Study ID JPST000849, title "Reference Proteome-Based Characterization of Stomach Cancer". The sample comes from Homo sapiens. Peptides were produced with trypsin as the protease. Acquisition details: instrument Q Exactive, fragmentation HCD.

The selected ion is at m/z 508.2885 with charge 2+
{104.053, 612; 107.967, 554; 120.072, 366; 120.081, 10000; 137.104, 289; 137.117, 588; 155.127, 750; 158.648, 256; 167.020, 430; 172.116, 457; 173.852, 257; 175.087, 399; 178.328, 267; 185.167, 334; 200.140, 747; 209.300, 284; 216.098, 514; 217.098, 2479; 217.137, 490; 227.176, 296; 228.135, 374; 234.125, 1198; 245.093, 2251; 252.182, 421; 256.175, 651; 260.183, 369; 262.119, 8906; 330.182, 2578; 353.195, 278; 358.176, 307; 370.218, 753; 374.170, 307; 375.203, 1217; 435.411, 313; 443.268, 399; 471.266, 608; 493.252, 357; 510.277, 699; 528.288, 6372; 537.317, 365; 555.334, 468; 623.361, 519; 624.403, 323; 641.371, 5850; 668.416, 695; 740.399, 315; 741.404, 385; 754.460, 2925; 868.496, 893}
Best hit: FNILGTNTK(+8)
Match probability: 99%
Mods: a heavy SILAC label on K9 | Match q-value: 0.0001 | Protein: Signal transducer and activator of transcription 3 (STAT3, P40763) | Organism: Homo sapiens
Peak annotations: 120.081 -> immonium F; 137.117 -> y1-H2O; 155.127 -> y1; 200.140 -> int. NI-CO; 216.098 -> int. TN; 227.176 -> int. IL; 228.135 -> int. NI; 234.125 -> a2; 245.093 -> b2-NH3; 256.175 -> y2; 262.119 -> b2; 353.195 -> y3-NH3; 358.176 -> b3-NH3; 370.218 -> y3; 374.170 -> int. GTNT; 375.203 -> b3; 471.266 -> y4; 510.277 -> y5-H2O; 528.288 -> y5; 623.361 -> y6-H2O; 641.371 -> y6; 754.460 -> y7; 868.496 -> y8